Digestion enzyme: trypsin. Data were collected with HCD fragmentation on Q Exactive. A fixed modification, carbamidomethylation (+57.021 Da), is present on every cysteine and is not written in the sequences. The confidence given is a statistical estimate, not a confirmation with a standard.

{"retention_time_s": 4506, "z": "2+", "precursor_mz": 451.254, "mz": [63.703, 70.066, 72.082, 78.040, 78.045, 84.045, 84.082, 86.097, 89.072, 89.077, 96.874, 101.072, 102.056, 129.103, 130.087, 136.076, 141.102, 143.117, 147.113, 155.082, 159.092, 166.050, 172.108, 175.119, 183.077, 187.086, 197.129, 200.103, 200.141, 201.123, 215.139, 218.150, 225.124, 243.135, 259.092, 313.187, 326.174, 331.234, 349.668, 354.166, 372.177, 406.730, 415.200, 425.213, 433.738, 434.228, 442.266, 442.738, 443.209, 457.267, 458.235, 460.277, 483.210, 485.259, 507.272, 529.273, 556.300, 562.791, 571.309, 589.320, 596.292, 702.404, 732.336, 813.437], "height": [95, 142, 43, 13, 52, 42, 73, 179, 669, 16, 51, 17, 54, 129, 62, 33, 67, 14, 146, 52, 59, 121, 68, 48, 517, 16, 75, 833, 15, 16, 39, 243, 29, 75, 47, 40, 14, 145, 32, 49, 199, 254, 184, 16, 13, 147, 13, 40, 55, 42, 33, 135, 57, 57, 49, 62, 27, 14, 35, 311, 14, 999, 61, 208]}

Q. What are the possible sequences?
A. AQLEEIAK
Conf.: 99%

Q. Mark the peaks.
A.
m/z 147.113: y1
m/z 218.150: y2
m/z 331.234: y3
m/z 460.277: y4
m/z 589.320: y5
m/z 702.404: y6
m/z 200.103: b2
m/z 313.187: b3
m/z 129.103: y1-H2O
m/z 130.087: y1-NH3
m/z 200.141: y2-H2O
m/z 201.123: y2-NH3
m/z 442.266: y4-H2O
m/z 571.309: y5-H2O
m/z 813.437: y7-NH3
m/z 406.730: y7-H2O²⁺
m/z 183.077: b2-NH3
m/z 172.108: a2
m/z 442.738: precursor-NH3²⁺
m/z 215.139: internal LE-CO
m/z 225.124: internal LE-H2O
m/z 243.135: internal LE
m/z 259.092: internal EE
m/z 354.166: internal LEE-H2O
m/z 372.177: internal LEE
m/z 485.259: internal LEEI
m/z 84.045: E-H2O immonium
m/z 84.082: K-NH3 immonium
m/z 86.097: L/I immonium
m/z 101.072: Q immonium
m/z 102.056: E immonium

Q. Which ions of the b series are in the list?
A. b2 and b3.

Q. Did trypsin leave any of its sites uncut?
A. No missed sites.